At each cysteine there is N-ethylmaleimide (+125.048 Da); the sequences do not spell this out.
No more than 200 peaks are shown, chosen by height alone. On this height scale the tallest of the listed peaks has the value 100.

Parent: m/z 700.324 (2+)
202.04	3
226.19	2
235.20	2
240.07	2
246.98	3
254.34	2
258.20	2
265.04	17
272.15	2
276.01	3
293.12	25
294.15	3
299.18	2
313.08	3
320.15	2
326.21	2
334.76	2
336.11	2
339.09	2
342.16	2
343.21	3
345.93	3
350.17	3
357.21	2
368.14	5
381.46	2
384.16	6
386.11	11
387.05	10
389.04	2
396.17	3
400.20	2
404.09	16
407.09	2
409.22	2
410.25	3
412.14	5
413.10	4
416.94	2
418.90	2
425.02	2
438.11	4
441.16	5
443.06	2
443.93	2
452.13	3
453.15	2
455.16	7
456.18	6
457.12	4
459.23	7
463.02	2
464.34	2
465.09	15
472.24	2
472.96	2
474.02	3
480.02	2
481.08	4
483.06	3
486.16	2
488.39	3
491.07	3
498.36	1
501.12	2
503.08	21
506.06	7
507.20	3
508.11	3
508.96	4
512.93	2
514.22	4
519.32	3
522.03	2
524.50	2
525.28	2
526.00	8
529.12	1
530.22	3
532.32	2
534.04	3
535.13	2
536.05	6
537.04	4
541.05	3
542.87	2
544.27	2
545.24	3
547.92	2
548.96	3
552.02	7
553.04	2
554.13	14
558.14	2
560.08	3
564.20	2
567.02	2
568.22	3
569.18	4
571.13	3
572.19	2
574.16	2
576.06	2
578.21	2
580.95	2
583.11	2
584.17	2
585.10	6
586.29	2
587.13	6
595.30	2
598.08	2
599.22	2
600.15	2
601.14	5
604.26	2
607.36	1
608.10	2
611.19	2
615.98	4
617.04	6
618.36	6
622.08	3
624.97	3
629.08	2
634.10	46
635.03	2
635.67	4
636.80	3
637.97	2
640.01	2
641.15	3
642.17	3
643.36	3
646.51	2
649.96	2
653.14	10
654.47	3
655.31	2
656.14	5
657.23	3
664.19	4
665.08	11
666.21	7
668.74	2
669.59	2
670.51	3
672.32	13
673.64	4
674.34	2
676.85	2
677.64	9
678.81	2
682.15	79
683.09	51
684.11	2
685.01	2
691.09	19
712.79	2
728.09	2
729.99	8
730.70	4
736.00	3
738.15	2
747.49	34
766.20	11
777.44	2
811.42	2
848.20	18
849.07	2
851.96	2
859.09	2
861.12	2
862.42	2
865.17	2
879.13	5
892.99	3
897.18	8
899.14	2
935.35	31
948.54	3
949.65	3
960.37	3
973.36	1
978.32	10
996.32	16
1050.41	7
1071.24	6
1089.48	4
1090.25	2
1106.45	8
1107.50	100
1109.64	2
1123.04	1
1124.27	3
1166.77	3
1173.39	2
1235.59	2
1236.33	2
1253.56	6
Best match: YEGDSTIMVQEK (prob. 99%)
Formula: C59H94N14O23S
Bond coverage: 10 of 11
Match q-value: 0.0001
Precursor neutral mass: 1398.633 Da
Peak labels: y2 = 276.01; y3 = 404.09; y4 = 503.08; y5 = 634.10; y6 = 747.49; y7 = 848.20; y8 = 935.35; y9 = 1050.41; y9 2+ = 526.00; y10 = 1107.50; y10 2+ = 554.13; b2 = 293.12; b3 = 350.17; b4 = 465.09; b5 = 552.02; b6 = 653.14; b7 = 766.20; b8 = 897.18; b9 = 996.32; b11 = 1253.56; y3-H2O = 386.11; b5-H2O = 534.04; b9-H2O = 978.32; b10-H2O = 1106.45; a2 = 265.04; p-H2O 2+ = 691.09; b5 13C = 553.04; y7 13C = 849.07

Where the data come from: Enzymatic digestion was performed using trypsin. Spectra were recorded on Orbitrap Fusion Lumos using CID fragmentation. Fragment m/z values are accurate only to about 0.5.